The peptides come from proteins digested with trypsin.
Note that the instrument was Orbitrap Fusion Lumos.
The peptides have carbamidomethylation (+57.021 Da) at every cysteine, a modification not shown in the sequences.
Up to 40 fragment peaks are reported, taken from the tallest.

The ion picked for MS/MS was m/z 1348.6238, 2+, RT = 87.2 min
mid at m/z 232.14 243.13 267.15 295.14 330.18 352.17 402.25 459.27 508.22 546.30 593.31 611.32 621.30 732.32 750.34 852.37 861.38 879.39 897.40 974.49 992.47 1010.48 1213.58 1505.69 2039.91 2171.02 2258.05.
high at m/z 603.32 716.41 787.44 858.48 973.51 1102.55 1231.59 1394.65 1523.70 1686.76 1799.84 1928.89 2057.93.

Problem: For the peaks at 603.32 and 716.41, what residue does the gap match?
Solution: The difference is 113.09, which corresponds to leucine or isoleucine (L/I), residue mass 113.08.

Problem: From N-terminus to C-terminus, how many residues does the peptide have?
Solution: A total of 25 residues.

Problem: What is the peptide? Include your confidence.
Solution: FFGSSIEELYEYEEDAALGSGGLGR, probability 99%

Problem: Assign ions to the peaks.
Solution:
m/z 232.14: y2
m/z 402.25: y4
m/z 459.27: y5
m/z 546.30: y6
m/z 603.32: y7
m/z 716.41: y8
m/z 787.44: y9
m/z 858.48: y10
m/z 973.51: y11
m/z 1102.55: y12
m/z 1231.59: y13
m/z 1394.65: y14
m/z 1523.70: y15
m/z 1686.76: y16
m/z 1799.84: y17
m/z 1928.89: y18
m/z 2057.93: y19
m/z 2171.02: y20
m/z 2258.05: y21
m/z 295.14: b2
m/z 352.17: b3
m/z 897.40: b8
m/z 1010.48: b9
m/z 1213.58: y13-H2O
m/z 1505.69: y15-H2O
m/z 2039.91: y19-H2O
m/z 508.22: b5-H2O
m/z 621.30: b6-H2O
m/z 750.34: b7-H2O
m/z 879.39: b8-H2O
m/z 992.47: b9-H2O
m/z 267.15: a2
m/z 243.13: int IE

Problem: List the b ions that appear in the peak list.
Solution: b2, b3, b8 and b9.

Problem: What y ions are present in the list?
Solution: y2, y4, y5, y6, y7, y8, y9, y10, y11, y12, y13, y14, y15, y16, y17, y18, y19, y20 and y21.

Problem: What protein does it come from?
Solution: Alpha-1,4 glucan phosphorylase (EHI_138380, C4M3I0), residues 138 to 162.